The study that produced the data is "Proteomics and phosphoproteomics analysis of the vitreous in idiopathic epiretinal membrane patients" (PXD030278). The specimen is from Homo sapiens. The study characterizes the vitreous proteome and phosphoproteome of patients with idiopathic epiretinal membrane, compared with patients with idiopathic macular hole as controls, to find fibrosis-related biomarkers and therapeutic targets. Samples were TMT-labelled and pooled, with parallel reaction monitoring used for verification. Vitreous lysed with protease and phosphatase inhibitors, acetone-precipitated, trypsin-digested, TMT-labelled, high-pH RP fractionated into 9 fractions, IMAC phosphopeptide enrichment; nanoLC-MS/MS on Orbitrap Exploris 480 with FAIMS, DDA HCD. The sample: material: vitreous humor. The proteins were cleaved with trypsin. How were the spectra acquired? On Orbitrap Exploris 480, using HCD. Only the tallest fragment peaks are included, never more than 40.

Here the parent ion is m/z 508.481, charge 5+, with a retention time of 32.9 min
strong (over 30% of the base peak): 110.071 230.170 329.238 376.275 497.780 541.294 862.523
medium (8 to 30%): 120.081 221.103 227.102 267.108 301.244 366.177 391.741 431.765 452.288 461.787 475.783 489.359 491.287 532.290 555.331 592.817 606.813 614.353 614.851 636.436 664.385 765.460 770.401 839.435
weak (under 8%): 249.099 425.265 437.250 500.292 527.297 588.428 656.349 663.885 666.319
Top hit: (+229.16)-VPEARPN(+0.98)SMVVEHPEFLK(+229.16)
Estimated confidence: very high, 98%
Modified residues: a TMT 6/10/11-plex tag on the N-terminus, deamidation on N7 and a TMT 6/10/11-plex tag on K18
Formula: C109[13C]8H186N26[15N]2O32S
Bonds covered: 13 of 17
Neutral mass: 2537.369 Da
Order taken from the database: P2-E3, A4-R5, P6-N7, V11-E12
Annotation: H immonium (110.071) | F immonium (120.081) | internal-PE (227.102) | cleaved tag (230.170) | internal-EH-H2O (249.099) | internal-EH (267.108) | a1 (301.244) | b1 (329.238) | internal-VEH (366.177) | y1 (376.275) | b5²⁺ (391.741) | y5²⁺ (431.765) | y2 (489.359) | y6-H2O²⁺ (491.287) | b7²⁺ (497.780) | y6²⁺ (500.292) | b8-H2O²⁺ (532.290) | b8²⁺ (541.294) | b3 (555.331) | b9²⁺ (606.813) | y8²⁺ (614.353) | y8²⁺ M+1 (614.851) | y3 (636.436) | b10²⁺ (656.349) | y9²⁺ (663.885) | y9²⁺ M+1 (664.385) | internal-PEARPN(+0.98) (666.319) | y4 (765.460) | b12²⁺ (770.401) | y5 (862.523)